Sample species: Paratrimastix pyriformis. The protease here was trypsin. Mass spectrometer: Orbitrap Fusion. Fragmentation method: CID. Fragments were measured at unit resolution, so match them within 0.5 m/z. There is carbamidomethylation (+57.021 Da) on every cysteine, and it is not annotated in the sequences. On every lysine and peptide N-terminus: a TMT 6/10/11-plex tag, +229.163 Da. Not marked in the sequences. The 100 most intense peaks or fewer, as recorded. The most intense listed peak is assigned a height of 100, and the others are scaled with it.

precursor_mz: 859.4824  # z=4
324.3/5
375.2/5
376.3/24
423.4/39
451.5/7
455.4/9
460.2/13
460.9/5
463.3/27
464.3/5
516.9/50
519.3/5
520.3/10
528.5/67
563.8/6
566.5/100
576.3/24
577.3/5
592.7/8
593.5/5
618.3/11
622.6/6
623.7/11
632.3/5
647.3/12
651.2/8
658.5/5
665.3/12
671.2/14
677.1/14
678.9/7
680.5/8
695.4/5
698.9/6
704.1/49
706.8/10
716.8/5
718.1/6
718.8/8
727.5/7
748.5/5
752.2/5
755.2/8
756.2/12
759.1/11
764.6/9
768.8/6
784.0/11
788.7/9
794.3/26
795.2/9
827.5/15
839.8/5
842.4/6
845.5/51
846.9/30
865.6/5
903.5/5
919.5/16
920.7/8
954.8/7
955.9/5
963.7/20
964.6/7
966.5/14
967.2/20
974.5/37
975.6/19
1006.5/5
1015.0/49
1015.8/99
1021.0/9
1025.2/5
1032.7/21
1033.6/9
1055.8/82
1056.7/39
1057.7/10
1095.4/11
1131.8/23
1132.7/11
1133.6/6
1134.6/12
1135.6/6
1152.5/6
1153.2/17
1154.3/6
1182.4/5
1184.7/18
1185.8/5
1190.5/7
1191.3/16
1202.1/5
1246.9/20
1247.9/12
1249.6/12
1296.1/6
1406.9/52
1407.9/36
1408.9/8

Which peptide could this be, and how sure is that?
QFLSTLLVDCPPEPVPAASGAPLPTALSK (confident)

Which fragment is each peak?
566.5 is b8++, 1055.8 is y8, 528.5 is y8++, 1406.9 is b10, 845.5 is y6, 516.9 is b7++, 1015.0 is y19++, 704.1 is b10++, 423.4 is y6++, 1056.7 is y8 M+1, 1407.9 is b10 M+1, 463.3 is y2, 576.3 is y3, 376.3 is y1, 1131.8 is b8, 1032.7 is b7, 963.7 is b15++, 1246.9 is b9, 919.5 is b6, 827.5 is y6-H2O, 966.5 is y18++, 647.3 is y4, 1247.9 is b9 M+1, 1095.4 is y20++, 1132.7 is b8 M+1, 618.3 is b3, 1033.6 is b7 M+1, 748.5 is y5, 1202.1 is y22++, 464.3 is y2 M+1, 577.3 is y3 M+1